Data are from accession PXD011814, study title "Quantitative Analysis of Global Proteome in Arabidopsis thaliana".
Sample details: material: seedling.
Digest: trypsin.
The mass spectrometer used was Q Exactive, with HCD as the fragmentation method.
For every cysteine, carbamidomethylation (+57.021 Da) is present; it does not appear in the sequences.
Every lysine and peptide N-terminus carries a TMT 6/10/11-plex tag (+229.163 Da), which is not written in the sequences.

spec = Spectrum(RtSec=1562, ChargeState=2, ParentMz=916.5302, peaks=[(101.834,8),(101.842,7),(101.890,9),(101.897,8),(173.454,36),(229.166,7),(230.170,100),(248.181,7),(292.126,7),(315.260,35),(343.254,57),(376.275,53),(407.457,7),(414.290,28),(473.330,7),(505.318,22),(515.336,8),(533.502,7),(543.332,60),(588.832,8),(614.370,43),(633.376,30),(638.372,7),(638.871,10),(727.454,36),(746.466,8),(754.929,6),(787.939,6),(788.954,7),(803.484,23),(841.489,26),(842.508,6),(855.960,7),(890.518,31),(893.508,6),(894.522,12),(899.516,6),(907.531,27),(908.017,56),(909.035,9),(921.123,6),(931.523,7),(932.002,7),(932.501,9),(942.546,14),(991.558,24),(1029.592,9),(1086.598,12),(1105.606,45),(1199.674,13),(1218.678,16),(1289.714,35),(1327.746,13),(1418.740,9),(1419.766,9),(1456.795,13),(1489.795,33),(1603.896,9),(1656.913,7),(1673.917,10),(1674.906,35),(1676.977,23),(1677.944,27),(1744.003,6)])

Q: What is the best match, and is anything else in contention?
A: IAEALNTSGLQEK (confidence 0.99)

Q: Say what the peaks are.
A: tag ion = 230.170, a1 = 315.260, b1 = 343.254, y1 = 376.275, b2 = 414.290, y2 = 505.318, a3 = 515.336, b3 = 543.332, b4 = 614.370, y3 = 633.376, b5 = 727.454, y4 = 746.466, y5 = 803.484, b6 = 841.489, y6 = 890.518, precursor-H2O 2+ = 907.531, precursor-NH3 2+ = 908.017, b7 = 942.546, y7 = 991.558, b8 = 1029.592, b9 = 1086.598, y8 = 1105.606, b10 = 1199.674, y9 = 1218.678, y10 = 1289.714, b11 = 1327.746, b12 = 1456.795, y12 = 1489.795

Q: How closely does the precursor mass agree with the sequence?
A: Theoretical m/z 916.5301; mass error +0.1 ppm.

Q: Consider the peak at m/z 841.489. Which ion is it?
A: The signal at m/z 841.489 corresponds to b6, namely the first 6 residues (IAEALN), charge 1+.

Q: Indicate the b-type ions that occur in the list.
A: b1, b2, b3, b4, b5, b6, b7, b8, b9, b10, b11 and b12.